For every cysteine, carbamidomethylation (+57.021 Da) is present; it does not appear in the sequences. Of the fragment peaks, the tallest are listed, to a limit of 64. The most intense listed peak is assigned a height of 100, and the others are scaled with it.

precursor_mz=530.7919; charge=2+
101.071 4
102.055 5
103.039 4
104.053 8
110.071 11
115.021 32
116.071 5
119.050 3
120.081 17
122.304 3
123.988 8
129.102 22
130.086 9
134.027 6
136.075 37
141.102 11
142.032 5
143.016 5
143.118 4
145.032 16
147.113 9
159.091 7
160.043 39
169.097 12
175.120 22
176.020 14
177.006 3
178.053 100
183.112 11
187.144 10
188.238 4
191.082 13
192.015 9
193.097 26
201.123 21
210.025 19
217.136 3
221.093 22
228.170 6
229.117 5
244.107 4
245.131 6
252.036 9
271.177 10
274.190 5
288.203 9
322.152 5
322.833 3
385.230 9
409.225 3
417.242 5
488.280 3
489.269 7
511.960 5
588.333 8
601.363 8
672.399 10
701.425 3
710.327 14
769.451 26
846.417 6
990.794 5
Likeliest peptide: GYAPALAELR
Probability correct: 99%
Mods: none
Precursor mass error: -1.9 ppm
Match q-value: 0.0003
Order not fixed by the main ion series: G1-Y2
Matched peaks: imm(Y) 136.075 | y7 769.451 | a2 193.097 | y1 175.120 | b2 221.093 | y6 672.399 | y2-NH3 271.177 | y2 288.203 | y7^2 385.230 | y5 601.363 | imm(E) 102.055 | y3 417.242 | y4 488.280

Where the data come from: The peptides come from proteins digested with trypsin. Measurements were performed with Orbitrap Fusion as the instrument. Processing: isotope clusters collapsed and converted to charge 1; other peaks left as measured.